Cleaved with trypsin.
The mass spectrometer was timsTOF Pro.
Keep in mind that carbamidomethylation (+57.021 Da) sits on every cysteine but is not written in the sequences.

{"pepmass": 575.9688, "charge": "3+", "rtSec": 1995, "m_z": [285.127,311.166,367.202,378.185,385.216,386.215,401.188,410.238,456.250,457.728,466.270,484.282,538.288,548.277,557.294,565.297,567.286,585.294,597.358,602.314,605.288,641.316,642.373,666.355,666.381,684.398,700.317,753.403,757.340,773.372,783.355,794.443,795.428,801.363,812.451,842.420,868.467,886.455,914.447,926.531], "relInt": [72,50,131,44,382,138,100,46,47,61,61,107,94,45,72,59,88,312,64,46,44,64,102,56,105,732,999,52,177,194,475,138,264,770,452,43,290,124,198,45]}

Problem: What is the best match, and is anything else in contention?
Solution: LRDAEDTLQSLVHTK - 0.99

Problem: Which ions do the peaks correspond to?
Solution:
b3-H2O 367.202
b3 385.216
b7++ 401.188
b4 456.250
b8++ 457.728
y4-H2O 466.270
y4 484.282
a5 557.294
b5-H2O 567.286
b5 585.294
y5 597.358
y6-H2O 666.381
y6 684.398
b6 700.317
a7 773.372
b7-H2O 783.355
y7-H2O 794.443
y7-NH3 795.428
b7 801.363
y7 812.451
a8 886.455
b8 914.447

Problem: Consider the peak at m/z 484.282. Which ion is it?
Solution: The identity of the m/z 484.282 peak is y4: the last 4 residues (VHTK), charge 1+.

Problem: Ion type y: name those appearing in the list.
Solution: y4, y5, y6 and y7.